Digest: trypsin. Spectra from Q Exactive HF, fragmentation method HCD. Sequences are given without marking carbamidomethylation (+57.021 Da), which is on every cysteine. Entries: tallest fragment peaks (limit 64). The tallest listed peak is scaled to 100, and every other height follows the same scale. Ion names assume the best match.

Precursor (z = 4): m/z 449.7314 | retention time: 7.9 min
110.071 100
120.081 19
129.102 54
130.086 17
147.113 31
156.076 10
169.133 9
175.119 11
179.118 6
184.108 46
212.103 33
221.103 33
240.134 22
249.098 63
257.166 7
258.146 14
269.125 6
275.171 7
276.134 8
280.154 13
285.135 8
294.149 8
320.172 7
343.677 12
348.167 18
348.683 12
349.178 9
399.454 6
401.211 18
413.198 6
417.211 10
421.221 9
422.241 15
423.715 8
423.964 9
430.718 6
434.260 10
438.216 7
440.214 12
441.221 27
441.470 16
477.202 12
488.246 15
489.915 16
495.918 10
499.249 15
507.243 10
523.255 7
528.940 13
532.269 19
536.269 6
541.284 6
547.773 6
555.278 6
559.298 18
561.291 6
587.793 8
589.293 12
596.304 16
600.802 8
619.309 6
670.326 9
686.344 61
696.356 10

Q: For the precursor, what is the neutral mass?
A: M = (m/z − 1.00728) × 4 = 1794.896 Da.

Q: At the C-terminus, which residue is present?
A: K, lysine.

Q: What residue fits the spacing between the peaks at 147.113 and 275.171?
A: Taking the difference yields 128.058, in agreement with glutamine (Q), residue mass 128.059.

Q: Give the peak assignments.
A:
y1 +K 147.113
y2 +Q 275.171
y3 +F 422.241
y4 +H 559.298
y4(2+) 280.154
y5 +H 696.356
y5(2+) 348.683
y6(2+) +H 417.211
y10(2+) 600.802
y12(3+) +ER 495.918
y13(3+) +V 528.940
y14(3+) +P 561.291
y14(4+) 421.221
b2 +NP 212.103
b4 +VE 440.214
b5 +R 596.304
b11(2+) 619.309
y1-18 129.102
y1-17 130.086
y2-17 258.146
y4-18 541.284
b3-17 294.149
b8-18(2+) 423.715
a2 184.108
internal PGN 269.125
internal FQ 276.134
internal HF 285.135
Imm-H 110.071
Imm-F 120.081

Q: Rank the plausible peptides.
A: NPVERPGNVHHHFQK (99%)